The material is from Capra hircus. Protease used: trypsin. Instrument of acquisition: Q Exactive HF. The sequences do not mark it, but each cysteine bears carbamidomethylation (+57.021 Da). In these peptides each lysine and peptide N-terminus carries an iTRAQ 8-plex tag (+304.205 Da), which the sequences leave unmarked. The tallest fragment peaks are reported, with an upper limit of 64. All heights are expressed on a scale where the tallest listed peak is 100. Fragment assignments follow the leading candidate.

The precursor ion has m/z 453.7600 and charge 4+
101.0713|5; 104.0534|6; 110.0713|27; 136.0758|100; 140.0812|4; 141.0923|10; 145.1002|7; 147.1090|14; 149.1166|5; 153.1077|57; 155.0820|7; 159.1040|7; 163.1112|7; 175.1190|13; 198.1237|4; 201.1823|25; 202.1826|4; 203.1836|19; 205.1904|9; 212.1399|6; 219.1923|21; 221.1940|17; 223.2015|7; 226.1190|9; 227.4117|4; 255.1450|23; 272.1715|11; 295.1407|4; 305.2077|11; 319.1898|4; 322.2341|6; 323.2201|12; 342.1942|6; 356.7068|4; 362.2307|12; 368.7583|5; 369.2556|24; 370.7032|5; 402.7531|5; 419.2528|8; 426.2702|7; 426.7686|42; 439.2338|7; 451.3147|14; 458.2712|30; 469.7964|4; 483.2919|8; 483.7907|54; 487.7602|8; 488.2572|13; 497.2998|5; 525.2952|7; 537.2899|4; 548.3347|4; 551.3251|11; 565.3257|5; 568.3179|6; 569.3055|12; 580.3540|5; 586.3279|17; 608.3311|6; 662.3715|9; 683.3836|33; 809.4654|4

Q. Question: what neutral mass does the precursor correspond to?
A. 1811.011 Da, from (m/z − 1.00728) × 4.

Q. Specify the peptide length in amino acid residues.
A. Number of residues: 10.

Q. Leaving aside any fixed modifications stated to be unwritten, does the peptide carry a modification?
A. Nope.

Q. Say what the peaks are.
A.
* 175.1190 = y1 +R
* 272.1715 = y2 +P
* 458.2712 = y4 +SV
* 586.3279 = y5 +Q
* 683.3836 = y6 +P
* 342.1942 = y6^2+
* 369.2556 = b1^2+ +K
* 426.7686 = b2^2+ +D
* 483.7907 = b3^2+ +N
* 565.3257 = b4^2+ +Y
* 255.1450 = y2-17
* 568.3179 = y5-18
* 569.3055 = y5-17
* 198.1237 = int. PQ-28
* 226.1190 = int. PQ
* 101.0713 = Imm-Q
* 136.0758 = Imm-Y

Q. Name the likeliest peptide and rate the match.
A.
#1 KDNYPQSVPR (almost certain, 99%)

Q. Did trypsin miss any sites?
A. Yes; the enzyme missed 1, after K1.

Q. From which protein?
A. Unconventional myosin-Ic (A0A8C2RP50), residues 936 to 945; number of other genes with the same peptide: 3.